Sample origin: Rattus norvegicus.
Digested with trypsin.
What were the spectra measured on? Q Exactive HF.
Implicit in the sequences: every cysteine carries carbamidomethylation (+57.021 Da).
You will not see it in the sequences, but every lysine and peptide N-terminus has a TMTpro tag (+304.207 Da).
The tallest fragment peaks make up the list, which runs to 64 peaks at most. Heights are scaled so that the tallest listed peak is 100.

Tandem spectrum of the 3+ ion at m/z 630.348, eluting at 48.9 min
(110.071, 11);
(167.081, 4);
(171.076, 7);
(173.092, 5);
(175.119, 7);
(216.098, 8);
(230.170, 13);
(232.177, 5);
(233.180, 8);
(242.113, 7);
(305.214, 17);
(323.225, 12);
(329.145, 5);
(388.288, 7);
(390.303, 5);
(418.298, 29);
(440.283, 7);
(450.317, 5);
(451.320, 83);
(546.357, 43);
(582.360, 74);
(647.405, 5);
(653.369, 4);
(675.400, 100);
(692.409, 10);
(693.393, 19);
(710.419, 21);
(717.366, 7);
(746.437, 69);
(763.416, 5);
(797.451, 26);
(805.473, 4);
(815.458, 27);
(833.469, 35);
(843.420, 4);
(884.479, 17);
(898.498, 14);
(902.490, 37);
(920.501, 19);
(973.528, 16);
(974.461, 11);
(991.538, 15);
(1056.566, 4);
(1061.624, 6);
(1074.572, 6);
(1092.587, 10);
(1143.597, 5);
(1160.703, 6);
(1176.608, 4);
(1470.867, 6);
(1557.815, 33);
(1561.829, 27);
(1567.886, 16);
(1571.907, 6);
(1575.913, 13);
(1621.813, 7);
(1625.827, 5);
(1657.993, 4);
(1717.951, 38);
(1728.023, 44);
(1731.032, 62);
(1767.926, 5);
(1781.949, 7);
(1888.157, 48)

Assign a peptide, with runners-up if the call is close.
- LQEASSATSQMK (prob. 0.99)

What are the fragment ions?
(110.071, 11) ?;
(167.081, 4) ?;
(171.076, 7) ?;
(173.092, 5) int AT;
(175.119, 7) ?;
(216.098, 8) int SQ;
(230.170, 13) ?;
(232.177, 5) ?;
(233.180, 8) ?;
(242.113, 7) ?;
(305.214, 17) intact tag;
(323.225, 12) ?;
(329.145, 5) int QEA;
(388.288, 7) ?;
(390.303, 5) a1;
(418.298, 29) b1;
(440.283, 7) ?;
(450.317, 5) ?;
(451.320, 83) y1;
(546.357, 43) b2;
(582.360, 74) y2;
(647.405, 5) a3;
(653.369, 4) ?;
(675.400, 100) b3;
(692.409, 10) y3-H2O;
(693.393, 19) y3-NH3;
(710.419, 21) y3;
(717.366, 7) ?;
(746.437, 69) b4;
(763.416, 5) ?;
(797.451, 26) y4;
(805.473, 4) a5;
(815.458, 27) b5-H2O;
(833.469, 35) b5;
(843.420, 4) ?;
(884.479, 17) ?;
(898.498, 14) y5;
(902.490, 37) b6-H2O;
(920.501, 19) b6;
(973.528, 16) b7-H2O;
(974.461, 11) ?;
(991.538, 15) b7;
(1056.566, 4) y7;
(1061.624, 6) ?;
(1074.572, 6) b8-H2O;
(1092.587, 10) b8;
(1143.597, 5) y8;
(1160.703, 6) ?;
(1176.608, 4) ?;
(1470.867, 6) ?;
(1557.815, 33) ?;
(1561.829, 27) ?;
(1567.886, 16) ?;
(1571.907, 6) ?;
(1575.913, 13) ?;
(1621.813, 7) ?;
(1625.827, 5) ?;
(1657.993, 4) ?;
(1717.951, 38) ?;
(1728.023, 44) ?;
(1731.032, 62) ?;
(1767.926, 5) ?;
(1781.949, 7) ?;
(1888.157, 48) ?

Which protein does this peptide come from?
Proline-rich coiled-coil 2B (Prrc2b, D3ZZ51), residues 2212 to 2223.